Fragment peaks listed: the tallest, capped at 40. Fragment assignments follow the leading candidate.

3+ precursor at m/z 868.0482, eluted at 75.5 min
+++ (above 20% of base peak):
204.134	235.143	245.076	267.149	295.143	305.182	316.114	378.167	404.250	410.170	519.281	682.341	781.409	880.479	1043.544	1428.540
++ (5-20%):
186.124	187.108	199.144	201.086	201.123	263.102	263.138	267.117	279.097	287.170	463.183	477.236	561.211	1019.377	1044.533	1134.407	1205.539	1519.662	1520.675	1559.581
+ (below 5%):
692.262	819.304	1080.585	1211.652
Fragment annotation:
- 204.134: y2+ +GK
- 305.182: y3+ +T
- 404.250: y4+ +V
- 519.281: y5+ +D
- 682.341: y6+ +Y
- 781.409: y7+ +V
- 880.479: y8+ +V
- 1043.544: y9+ +Y
- 1519.662: y13+
- 295.143: b2+ +FF
- 410.170: b3+ +N(+0.98)
- 1428.540: b12+
- 1559.581: b13+ +M
- 186.124: y2-H2O+
- 187.108: y2-NH3+
- 287.170: y3-H2O+
- 267.149: a2+
- 199.144: int(VV)
- 201.086: int(EA)
- 201.123: int(VT)
- 235.143: int(YV-CO)
- 245.076: int(N(+0.98)E)
- 263.102: int(FN(+0.98))
- 263.138: int(YV)
- 279.097: int(YD)
- 316.114: int(N(+0.98)EA)
- 378.167: int(VYD)
- 463.183: int(FN(+0.98)EA)
- 477.236: int(VVYD)
- 1520.675: y13+ isotope
Peptide call: FFN(+0.98)EAEESKDDDMYVVYDVTGK (0.98)
Calculated mass: 2601.1105 Da | Precursor mass error: +4.7 ppm | Matched intensity: 92% | Cleavages seen: 12 of 21 | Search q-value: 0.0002 | Protein match: Alpha-2-macroglobulin (DPMN_107739, A0A9D4K7I7) | Position in protein: 779-800 | Organism: Dreissena polymorpha | Order taken from the database: E4-K9, G21-K22

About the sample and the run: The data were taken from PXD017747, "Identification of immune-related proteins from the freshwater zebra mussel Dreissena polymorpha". The sample is from Dreissena polymorpha. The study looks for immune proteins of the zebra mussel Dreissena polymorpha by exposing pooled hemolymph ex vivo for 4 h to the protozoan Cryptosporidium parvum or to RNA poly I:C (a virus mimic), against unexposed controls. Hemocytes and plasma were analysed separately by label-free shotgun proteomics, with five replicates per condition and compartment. Proteolysis was carried out with trypsin. The instrument was Q Exactive HF.